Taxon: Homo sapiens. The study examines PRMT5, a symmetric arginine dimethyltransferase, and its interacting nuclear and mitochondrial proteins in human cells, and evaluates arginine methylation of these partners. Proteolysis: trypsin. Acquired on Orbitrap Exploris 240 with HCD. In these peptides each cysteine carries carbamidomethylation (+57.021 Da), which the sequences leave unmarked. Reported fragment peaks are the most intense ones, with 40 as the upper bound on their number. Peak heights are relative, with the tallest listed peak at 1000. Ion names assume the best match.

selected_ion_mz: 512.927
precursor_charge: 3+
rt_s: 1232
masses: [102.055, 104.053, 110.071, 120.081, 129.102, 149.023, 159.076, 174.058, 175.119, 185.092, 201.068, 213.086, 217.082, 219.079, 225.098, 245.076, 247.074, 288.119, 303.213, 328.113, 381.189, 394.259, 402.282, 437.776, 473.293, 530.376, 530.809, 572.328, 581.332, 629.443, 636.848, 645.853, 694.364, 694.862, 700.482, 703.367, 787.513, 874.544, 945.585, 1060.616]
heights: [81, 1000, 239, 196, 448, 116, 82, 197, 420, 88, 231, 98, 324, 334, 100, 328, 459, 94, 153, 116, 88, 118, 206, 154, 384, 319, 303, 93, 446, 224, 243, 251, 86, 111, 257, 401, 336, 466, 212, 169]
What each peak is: {"175.119": "y1 +R", "303.213": "y2 +K", "402.282": "y3 +V", "530.376": "y4 +K", "629.443": "y5 +V", "700.482": "y6 +A", "787.513": "y7 +S", "394.259": "y7²⁺", "874.544": "y8 +S", "437.776": "y8²⁺", "945.585": "y9 +A", "473.293": "y9²⁺", "1060.616": "y10 +D", "530.809": "y10²⁺", "581.332": "y11²⁺ +T", "645.853": "y12²⁺ +E", "703.367": "y13²⁺ +D", "247.074": "b2 +MD", "572.328": "y11-H2O²⁺", "636.848": "y12-H2O²⁺", "694.364": "y13-H2O²⁺", "219.079": "a2", "159.076": "internal AS", "217.082": "internal TD", "245.076": "internal DE", "288.119": "internal TDA", "102.055": "immonium E", "104.053": "immonium M", "694.862": "y13-H2O²⁺ iso1"}
Assignment: MDETDASSAVKVKR
Estimated confidence: high, 99%
PTMs: none; Formula: C62H109N19O24S; Monoisotopic mass: 1535.7614 Da; Intensity explained: 81%; Cleavages seen: 13 of 13; Species: Homo sapiens; Observed mass: 1535.759 Da; Residues the ladder does not order: none